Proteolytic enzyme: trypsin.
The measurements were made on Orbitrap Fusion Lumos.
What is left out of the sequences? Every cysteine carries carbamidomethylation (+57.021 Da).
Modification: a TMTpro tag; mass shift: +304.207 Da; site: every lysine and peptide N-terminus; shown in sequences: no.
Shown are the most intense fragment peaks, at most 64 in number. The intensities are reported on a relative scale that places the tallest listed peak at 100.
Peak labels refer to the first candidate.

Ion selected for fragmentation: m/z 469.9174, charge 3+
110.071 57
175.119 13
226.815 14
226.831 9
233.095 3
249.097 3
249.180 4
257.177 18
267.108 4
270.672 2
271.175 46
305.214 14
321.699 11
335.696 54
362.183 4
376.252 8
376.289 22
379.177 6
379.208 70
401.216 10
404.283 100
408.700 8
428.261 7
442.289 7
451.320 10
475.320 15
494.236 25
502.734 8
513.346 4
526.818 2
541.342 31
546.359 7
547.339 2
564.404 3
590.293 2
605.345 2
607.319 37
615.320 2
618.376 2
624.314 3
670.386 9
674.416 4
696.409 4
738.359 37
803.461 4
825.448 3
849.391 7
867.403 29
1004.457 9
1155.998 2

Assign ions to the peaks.
175.119 y1
379.208 y3
494.236 y4
607.319 y5
738.359 y6
867.403 y7
1004.457 y8
502.734 y8^2+
404.283 b1
541.342 b2
271.175 b2^2+
670.386 b3
335.696 b3^2+
401.216 b4^2+
362.183 y3-17
590.293 y5-17
849.391 y7-18
376.289 a1
513.346 a2
249.097 internal HE-18
267.108 internal HE
110.071 imm H
305.214 intact tag

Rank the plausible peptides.
VHEMLDGFR
P(correct): 0.99